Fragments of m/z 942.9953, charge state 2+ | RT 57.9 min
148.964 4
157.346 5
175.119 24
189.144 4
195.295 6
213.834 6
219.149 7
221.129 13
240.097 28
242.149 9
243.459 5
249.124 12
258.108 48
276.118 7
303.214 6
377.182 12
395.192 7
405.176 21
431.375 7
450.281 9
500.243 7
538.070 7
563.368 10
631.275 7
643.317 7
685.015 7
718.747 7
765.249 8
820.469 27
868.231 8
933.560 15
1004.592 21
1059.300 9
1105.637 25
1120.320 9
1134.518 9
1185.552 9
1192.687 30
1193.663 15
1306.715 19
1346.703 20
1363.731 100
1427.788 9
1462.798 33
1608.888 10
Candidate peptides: {"SSTFVGNSTAIQELFKR": "99%"}
PTMs: none; Calculated mass: 1883.9741 Da; Precursor mass error: +1.0 ppm; Matched intensity: 67%; Bond coverage: 13 of 16; Precursor neutral mass: 1883.976 Da; Peptide ends: one end was not made by the enzyme; Order not fixed by the main ion series: S1-T3, Q12-E13
Marked peaks: 175.119 is y1; 221.129 is int TF-CO; 242.149 is int IQ; 249.124 is int TF; 258.108 is b3-H2O; 276.118 is b3; 303.214 is y2; 405.176 is b4-H2O; 450.281 is y3; 563.368 is y4; 820.469 is y6; 933.560 is y7; 1004.592 is y8; 1105.637 is y9; 1192.687 is y10; 1306.715 is y11; 1346.703 is y12-NH3; 1363.731 is y12; 1462.798 is y13

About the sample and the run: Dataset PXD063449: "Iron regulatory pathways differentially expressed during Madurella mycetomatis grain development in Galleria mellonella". The sample material stems from Madurella mycetomatis. Conditions of this sample: strain: MM55; material: mycelia; treatment: iron limitation; time: 7 days; medium: iron-deplete yeast nitrogen base with glucose and glutamine, pH 6.5; extract: SDS lysate, FASP tryptic digest. Peptides were generated by digestion with trypsin. Fragmentation was carried out by HCD, with Q Exactive as the instrument.